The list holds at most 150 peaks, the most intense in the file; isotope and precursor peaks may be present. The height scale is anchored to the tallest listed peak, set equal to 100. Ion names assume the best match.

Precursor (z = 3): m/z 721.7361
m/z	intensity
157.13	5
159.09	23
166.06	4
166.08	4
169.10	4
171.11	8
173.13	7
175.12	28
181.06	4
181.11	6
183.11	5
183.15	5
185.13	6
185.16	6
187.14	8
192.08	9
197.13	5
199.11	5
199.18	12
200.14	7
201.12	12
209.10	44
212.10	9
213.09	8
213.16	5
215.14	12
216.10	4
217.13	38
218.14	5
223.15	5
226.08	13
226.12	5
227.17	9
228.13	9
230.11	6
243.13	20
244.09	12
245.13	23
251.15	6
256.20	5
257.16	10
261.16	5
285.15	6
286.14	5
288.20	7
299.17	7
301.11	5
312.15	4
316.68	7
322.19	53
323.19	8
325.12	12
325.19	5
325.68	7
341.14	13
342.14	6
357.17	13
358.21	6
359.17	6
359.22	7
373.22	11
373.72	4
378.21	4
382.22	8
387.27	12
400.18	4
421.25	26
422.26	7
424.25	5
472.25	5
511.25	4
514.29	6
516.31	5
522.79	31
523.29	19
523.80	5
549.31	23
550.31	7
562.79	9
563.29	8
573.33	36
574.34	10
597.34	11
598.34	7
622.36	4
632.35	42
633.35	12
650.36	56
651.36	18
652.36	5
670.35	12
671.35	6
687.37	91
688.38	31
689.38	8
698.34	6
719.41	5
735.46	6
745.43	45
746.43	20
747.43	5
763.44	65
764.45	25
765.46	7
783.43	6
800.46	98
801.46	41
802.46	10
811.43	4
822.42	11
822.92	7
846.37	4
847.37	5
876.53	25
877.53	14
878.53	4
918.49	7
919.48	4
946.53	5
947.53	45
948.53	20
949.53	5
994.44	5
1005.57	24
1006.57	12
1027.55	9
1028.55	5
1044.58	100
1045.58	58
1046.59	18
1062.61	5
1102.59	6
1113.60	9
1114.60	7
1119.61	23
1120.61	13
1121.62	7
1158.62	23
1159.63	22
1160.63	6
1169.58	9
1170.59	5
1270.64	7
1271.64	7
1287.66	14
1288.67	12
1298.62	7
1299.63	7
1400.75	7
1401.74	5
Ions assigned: 175.12 = y1 +R, 288.20 = y2 +I, 387.27 = y3 +V, 516.31 = y4 +E, 573.33 = y5 +G, 687.37 = y6 +N, 800.46 = y7 +L, 947.53 = y8 +F, 1044.58 = y9 +P, 522.79 = y9++, 1158.62 = y10 +N, 1287.66 = y11 +E, 1400.75 = y12 +I, 652.36 = y17+++, 209.10 = b2 +AH, 322.19 = b3 +L, 421.25 = b4 +V, 549.31 = b5 +Q, 650.36 = b6 +T, 325.68 = b6++, 763.44 = b7 +I, 382.22 = b7++, 876.53 = b8 +I, 1005.57 = b9 +E, 1119.61 = b10 +N, 670.35 = y6-NH3, 783.43 = y7-NH3, 1027.55 = y9-NH3, 1270.64 = y11-NH3, 632.35 = b6-H2O, 316.68 = b6-H2O++, 745.43 = b7-H2O, 373.22 = b7-H2O++, 1102.59 = b10-NH3, 181.11 = a2, 622.36 = a6, 185.16 = int. LV-CO, 187.14 = int. TI-CO, 197.13 = int. TI-H2O, 199.18 = int. II-CO, 200.14 = int. VQ-CO, 212.10 = int. NP, 213.16 = int. LV, 215.14 = int. TI, 216.10 = int. EN-CO, 217.13 = int. PF-CO, 223.15 = int. HL-CO, 226.08 = int. EN-H2O, 227.17 = int. II, 228.13 = int. VQ, 230.11 = int. QT, 243.13 = int. IE, 244.09 = int. EN, 245.13 = int. PF, 251.15 = int. HL, 261.16 = int. FL, 285.15 = int. LNG, 286.14 = int. GEV, 301.11 = int. NGE, 341.14 = int. ENP, 357.17 = int. IEN, 358.21 = int. PFL, 359.17 = int. NPF, 400.18 = int. NGEV, 472.25 = int. NPFL, 218.14 = int. PF-CO 13C, 323.19 = b3 13C, 342.14 = int. ENP 13C, 373.72 = b7-H2O++ 13C, 422.26 = b4 13C, 523.29 = y9++ 13C, 523.80 = y9++ 13C2, 550.31 = b5 13C, 574.34 = y5 13C, 633.35 = b6-H2O 13C, 651.36 = b6 13C, 671.35 = y6-NH3 13C, 688.38 = y6 13C, 689.38 = y6 13C2, 746.43 = b7-H2O 13C, 764.45 = b7 13C, 765.46 = b7 13C2, 801.46 = y7 13C, 802.46 = y7 13C2, 877.53 = b8 13C, 948.53 = y8 13C, 949.53 = y8 13C2, 1006.57 = b9 13C, 1028.55 = y9-NH3 13C, 1045.58 = y9 13C, 1046.59 = y9 13C2, 1120.61 = b10 13C, 1121.62 = b10 13C2, 1159.63 = y10 13C, 1160.63 = y10 13C2, 1271.64 = y11-NH3 13C, 1288.67 = y11 13C, 1401.74 = y12 13C
Best hit: AHLVQTIIENPFLNGEVIR (99%)
Modifications: none
Molecular formula: C98H159N27O28
Intensity explained: 83%
Neutral mass: 2162.186 Da
Specificity: one end was not made by the enzyme
Stretches of unproven order: A1-H2

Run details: Recorded for this sample: material: liver. Proteolysis was carried out with trypsin. Fragmentation was carried out by HCD.